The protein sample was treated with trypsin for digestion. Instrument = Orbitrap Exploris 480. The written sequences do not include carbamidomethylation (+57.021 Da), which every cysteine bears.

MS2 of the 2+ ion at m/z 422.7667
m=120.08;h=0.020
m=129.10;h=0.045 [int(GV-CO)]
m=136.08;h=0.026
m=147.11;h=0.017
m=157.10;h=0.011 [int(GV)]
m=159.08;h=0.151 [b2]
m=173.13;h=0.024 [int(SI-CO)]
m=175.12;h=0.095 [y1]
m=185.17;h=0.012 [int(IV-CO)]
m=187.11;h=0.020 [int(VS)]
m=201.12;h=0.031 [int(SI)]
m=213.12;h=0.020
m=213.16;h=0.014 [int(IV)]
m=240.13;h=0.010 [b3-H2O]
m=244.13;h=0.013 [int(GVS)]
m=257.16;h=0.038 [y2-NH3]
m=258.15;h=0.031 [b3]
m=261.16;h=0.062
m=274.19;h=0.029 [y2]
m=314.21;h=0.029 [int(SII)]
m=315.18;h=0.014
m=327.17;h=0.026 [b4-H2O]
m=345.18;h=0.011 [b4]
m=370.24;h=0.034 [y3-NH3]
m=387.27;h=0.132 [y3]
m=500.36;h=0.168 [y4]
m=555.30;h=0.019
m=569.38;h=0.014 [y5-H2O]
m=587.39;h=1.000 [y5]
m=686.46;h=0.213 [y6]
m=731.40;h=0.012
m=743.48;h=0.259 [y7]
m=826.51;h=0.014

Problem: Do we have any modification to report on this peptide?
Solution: No, none.

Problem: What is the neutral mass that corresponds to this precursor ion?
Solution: 843.519 Da. Working: subtract the proton mass 1.00728 from the m/z, then multiply by 2.

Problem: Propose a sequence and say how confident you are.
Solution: TGVSIIVR
Match confidence: 99%